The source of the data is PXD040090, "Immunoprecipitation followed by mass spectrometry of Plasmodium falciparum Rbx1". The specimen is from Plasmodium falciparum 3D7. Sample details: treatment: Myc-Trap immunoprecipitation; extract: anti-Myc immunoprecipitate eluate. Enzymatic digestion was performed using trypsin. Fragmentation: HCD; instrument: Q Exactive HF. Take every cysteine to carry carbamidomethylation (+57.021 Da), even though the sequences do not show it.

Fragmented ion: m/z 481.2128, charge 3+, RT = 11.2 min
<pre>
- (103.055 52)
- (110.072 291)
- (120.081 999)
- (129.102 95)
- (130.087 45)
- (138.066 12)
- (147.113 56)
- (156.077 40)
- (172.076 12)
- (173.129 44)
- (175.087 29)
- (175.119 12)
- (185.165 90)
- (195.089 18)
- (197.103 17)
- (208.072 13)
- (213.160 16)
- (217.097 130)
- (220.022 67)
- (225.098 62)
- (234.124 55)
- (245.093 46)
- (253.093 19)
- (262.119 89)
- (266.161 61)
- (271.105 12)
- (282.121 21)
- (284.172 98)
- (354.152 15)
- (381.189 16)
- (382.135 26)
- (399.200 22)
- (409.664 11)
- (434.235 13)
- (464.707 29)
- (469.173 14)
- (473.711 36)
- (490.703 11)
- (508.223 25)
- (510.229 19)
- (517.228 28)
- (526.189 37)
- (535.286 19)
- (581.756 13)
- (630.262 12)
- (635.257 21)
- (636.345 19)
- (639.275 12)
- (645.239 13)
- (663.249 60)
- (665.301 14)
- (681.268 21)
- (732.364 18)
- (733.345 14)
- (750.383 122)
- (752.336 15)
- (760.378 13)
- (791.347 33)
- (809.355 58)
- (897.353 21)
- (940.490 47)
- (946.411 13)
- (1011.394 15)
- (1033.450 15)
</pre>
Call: FNFSHGSHEDHK (confidence 99%)
Elemental formula: C63H84N20O20
Share of listed intensity explained: 69%
Source protein: Pyruvate kinase (PF3D7_0626800, C6KTA4)
Species: Plasmodium falciparum
Order not fixed by the main ion series: F1-N2, H8-E9
Peak identities:
ion	m/z
imm(F)	120.081
imm(H)	110.072
y2	284.172
y1-H2O	129.102
b2	262.119
int(SH)	225.098
y2-H2O	266.161
y7	809.355
y1	147.113
a2	234.124
b2-NH3	245.093
y1-NH3	130.087
y8²⁺	473.711
y7-H2O	791.347
y8-H2O²⁺	464.707
y9²⁺	517.228
int(HED)	382.135
y9-H2O²⁺	508.223
y3	399.200
int(SHG)	282.121
int(DH)	253.093
y4-H2O	510.229
int(HG)	195.089
int(SH-CO)	197.103
a3	381.189
y9	1033.450
y6	752.336
y5	665.301
y10-H2O²⁺	581.756
y8	946.411
y11-NH3²⁺	639.275